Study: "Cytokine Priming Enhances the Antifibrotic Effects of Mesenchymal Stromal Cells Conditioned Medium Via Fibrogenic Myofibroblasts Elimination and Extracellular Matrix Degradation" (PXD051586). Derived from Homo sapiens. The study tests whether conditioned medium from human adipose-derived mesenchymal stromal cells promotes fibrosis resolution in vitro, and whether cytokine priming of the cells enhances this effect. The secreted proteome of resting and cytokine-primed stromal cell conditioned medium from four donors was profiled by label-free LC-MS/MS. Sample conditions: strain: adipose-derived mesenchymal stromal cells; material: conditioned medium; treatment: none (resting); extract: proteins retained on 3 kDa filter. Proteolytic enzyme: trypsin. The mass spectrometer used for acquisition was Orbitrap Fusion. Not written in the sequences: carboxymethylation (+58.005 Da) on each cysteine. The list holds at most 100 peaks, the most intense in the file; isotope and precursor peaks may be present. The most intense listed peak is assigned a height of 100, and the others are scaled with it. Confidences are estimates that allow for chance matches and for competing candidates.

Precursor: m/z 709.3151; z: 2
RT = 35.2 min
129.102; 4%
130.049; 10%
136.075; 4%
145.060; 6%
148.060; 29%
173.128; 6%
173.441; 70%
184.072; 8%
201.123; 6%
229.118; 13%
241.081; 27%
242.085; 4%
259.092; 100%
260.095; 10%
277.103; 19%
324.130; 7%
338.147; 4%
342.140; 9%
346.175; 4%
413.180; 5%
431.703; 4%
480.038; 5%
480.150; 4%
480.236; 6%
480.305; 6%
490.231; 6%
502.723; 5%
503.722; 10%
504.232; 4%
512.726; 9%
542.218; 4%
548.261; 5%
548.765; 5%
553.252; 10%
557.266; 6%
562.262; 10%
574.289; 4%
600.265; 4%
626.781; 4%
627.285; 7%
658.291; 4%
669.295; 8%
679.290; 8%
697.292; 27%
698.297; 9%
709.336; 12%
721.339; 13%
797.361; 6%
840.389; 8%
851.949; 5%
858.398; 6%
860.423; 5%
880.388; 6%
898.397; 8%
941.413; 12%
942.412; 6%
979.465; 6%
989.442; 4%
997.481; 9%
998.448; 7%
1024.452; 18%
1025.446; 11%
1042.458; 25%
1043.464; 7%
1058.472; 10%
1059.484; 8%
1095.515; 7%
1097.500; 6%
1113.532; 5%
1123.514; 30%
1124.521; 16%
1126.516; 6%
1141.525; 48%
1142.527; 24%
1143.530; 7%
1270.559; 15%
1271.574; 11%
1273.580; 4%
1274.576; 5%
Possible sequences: {"GSGGTAEHPFTVEE": "near certain"}
PTMs: none; Elemental formula: C60H88N16O24; Monoisotopic mass: 1416.6157 Da; Error: -0.1 ppm; Matched intensity: 65%; Bonds covered: 8 of 13; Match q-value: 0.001
Peaks accounted for: 130.049 = y1-H2O | 145.060 = b2 | 148.060 = y1 | 173.128 = int(TV-CO) | 184.072 = b3-H2O | 201.123 = int(TV) | 229.118 = int(VE) | 259.092 = y2-H2O | 260.095 = y2-H2O M+1 | 277.103 = y2 | 338.147 = int(AEH) | 342.140 = b5-H2O | 346.175 = int(PFT) | 413.180 = b6-H2O | 512.726 = b11-H2O++ | 542.218 = b7-H2O | 562.262 = b12-H2O++ | 574.289 = int(PFTVE) | 626.781 = b13-H2O++ | 669.295 = a8 | 679.290 = b8-H2O | 697.292 = b8 | 698.297 = b8 M+1 | 721.339 = y6 | 840.389 = y7-H2O | 858.398 = y7 | 941.413 = b10 | 942.412 = b10 M+1 | 1024.452 = b11-H2O | 1042.458 = b11 | 1043.464 = b11 M+1 | 1058.472 = y9 | 1059.484 = y9 M+1 | 1113.532 = a12 | 1123.514 = b12-H2O | 1124.521 = b12-H2O M+1 | 1141.525 = b12 | 1142.527 = b12 M+1 | 1143.530 = b12 M+2 | 1270.559 = b13 | 1273.580 = y12 | 1274.576 = y12 M+1